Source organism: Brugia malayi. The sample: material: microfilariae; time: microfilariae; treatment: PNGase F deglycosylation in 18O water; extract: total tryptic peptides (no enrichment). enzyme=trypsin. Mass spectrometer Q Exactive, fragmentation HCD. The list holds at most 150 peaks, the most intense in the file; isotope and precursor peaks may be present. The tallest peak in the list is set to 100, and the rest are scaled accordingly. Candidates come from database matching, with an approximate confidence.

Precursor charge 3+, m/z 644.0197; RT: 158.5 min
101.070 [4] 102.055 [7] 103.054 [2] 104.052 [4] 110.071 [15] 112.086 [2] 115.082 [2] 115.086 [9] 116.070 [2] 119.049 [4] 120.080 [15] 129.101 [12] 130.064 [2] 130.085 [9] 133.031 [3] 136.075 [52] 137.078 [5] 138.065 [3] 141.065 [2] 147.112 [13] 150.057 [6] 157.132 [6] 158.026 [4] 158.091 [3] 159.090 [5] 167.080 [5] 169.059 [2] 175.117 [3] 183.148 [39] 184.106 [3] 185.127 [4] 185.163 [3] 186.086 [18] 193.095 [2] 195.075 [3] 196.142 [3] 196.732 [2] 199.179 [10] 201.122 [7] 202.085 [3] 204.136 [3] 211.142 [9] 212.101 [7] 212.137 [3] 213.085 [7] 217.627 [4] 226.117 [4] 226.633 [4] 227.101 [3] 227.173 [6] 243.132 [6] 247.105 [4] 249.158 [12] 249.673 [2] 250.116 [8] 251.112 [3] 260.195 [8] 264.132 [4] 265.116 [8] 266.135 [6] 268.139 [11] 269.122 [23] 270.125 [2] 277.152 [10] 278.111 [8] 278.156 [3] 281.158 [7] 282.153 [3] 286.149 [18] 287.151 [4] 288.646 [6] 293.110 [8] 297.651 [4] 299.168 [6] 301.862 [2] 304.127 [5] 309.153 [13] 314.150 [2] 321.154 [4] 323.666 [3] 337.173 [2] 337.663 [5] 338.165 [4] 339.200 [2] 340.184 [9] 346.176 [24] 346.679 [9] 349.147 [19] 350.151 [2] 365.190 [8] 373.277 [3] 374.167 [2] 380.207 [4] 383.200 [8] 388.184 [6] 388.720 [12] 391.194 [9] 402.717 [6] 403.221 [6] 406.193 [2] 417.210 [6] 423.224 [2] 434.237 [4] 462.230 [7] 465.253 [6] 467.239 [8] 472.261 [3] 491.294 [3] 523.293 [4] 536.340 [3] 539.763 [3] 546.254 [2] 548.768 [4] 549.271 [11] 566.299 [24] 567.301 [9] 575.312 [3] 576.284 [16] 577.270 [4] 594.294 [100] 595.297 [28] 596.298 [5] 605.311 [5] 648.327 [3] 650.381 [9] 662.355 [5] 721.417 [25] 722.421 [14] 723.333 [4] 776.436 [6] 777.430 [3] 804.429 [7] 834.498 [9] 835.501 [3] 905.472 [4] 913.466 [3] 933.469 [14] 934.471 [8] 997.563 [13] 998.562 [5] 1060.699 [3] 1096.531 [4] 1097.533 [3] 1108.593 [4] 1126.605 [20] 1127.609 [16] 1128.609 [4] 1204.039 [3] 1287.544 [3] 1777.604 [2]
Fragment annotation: y1 (147.112); y2 (260.195); y3 (373.277); y4 (536.340); y5 (650.381); y6 (721.417); y7 (834.498); y8 (997.563); y9 (1126.605); b2 (286.149); b3 (383.200); b5 (594.294); b5^2+ (297.651); b6^2+ (346.176); b7 (804.429); b7^2+ (402.717); b8 (933.469); b8^2+ (467.239); b9 (1096.531); b9^2+ (548.768); b10^2+ (605.311); y1-H2O (129.101); y1-NH3 (130.085); y9-H2O (1108.593); b2-H2O (268.139); b2-NH3 (269.122); b3-H2O (365.190); b5-H2O (576.284); b5-NH3 (577.270); b5-H2O^2+ (288.646); b6-H2O^2+ (337.173); b6-NH3^2+ (337.663); b9-H2O^2+ (539.763); a1 (102.055); a5 (566.299); a7 (776.436); a8 (905.472); int. LA-CO (157.132); int. AN-CO (158.091); int. PI-CO (183.148); int. PN-CO (184.106); int. LA (185.127); int. AN (186.086); int. LL-CO (199.179); int. PI (211.142); int. PN (212.101); int. LL (227.173); int. IE (243.132); int. YL-CO (249.158); int. NY-CO (250.116); int. EY-CO (265.116); int. YL (277.152); int. NY (278.111); int. EY (293.110); int. LAN (299.168); int. PPN (309.153); int. PIE (340.184); int. ANY (349.147); int. IEY-H2O (388.184); int. NYL (391.194); int. IEY (406.193); int. YLAN (462.230); int. RPPN (465.253); int. PPNPIE (648.327); imm. R-NH3 (112.086); imm. Y (136.075); imm. Y M+1 (137.078); b2-NH3 M+1 (270.125); int. YL M+1 (278.156); b2 M+1 (287.151); b6-NH3^2+ M+1 (338.165); b6^2+ M+1 (346.679); int. ANY M+1 (350.151); b7^2+ M+1 (403.221); a5 M+1 (567.301); b5 M+1 (595.297); b5 M+2 (596.298); y6 M+1 (722.421); y7 M+1 (835.501); b8 M+1 (934.471); y8 M+1 (998.562); b9 M+1 (1097.533); y9 M+1 (1127.609); y9 M+2 (1128.609)
Peptide call: ERPPNPIEYLANYLLK (prob. 99%)
Modifications: none | Formula: C90H140N22O25 | Theoretical neutral mass: 1929.0360 Da | Error: +0.7 ppm | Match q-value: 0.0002 | Observed mass: 1929.037 Da